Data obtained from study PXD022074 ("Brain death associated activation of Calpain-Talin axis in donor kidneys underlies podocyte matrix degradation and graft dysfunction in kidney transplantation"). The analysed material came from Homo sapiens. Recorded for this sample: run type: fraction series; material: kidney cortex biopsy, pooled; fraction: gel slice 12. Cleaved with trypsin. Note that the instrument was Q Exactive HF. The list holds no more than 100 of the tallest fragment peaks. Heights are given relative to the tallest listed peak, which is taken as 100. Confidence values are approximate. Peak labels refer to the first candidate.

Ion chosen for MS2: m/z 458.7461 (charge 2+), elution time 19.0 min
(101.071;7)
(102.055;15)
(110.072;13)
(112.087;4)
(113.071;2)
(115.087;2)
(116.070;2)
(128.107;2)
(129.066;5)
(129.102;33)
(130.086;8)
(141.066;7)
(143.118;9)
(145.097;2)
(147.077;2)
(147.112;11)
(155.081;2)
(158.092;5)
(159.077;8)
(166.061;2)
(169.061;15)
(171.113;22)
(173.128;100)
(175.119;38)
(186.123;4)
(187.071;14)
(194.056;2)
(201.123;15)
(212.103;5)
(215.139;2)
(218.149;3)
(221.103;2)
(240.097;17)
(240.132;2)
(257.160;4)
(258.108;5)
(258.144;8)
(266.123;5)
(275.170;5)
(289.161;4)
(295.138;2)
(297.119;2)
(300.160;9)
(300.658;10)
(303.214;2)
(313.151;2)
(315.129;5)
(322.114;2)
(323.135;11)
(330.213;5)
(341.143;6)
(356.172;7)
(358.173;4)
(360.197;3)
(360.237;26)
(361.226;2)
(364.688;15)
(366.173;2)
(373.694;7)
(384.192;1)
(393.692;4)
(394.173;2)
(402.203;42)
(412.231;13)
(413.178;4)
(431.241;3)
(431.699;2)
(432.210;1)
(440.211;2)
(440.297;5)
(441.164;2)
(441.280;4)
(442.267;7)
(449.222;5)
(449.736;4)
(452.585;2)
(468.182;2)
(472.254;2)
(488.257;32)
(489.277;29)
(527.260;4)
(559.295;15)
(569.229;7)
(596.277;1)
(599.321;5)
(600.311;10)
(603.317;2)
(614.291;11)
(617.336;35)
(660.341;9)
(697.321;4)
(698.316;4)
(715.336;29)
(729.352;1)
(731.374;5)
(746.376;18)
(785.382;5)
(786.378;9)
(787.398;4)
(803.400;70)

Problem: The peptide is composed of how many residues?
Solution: The peptide is 8 residues long.

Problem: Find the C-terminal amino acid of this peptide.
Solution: Arginine (R).

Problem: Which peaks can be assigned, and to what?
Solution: immonium Q 101.071; immonium E 102.055; immonium R-NH3 112.087; a2 143.118; y1-NH3 158.092; b2 171.113; y1 175.119; internal-GEQ-H2O 297.119; y5-NH3++ 300.658; y2 303.214; internal-GEQ 315.129; y3 360.237; y6-H2O++ 364.688; y6++ 373.694; y7-NH3++ 393.692; y7++ 402.203; precursor-H2O++ 449.736; y4-NH3 472.254; y4 489.277; y5-H2O 599.321; y5-NH3 600.311; y5 617.336; y6-NH3 729.352; y6 746.376; y7-H2O 785.382; y7-NH3 786.378; y7 803.400

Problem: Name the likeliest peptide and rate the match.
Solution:
* LGEQEGKR, 0.99

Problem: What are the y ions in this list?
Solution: y1, y2, y3, y4, y5, y6 and y7.

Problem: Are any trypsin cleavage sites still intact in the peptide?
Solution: 1, namely after K7.

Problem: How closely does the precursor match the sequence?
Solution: Against the calculated m/z of 458.7460, the error is +0.3 ppm.

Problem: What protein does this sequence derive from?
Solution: Importin subunit alpha-7 (KPNA6, O60684), residues 451 to 458.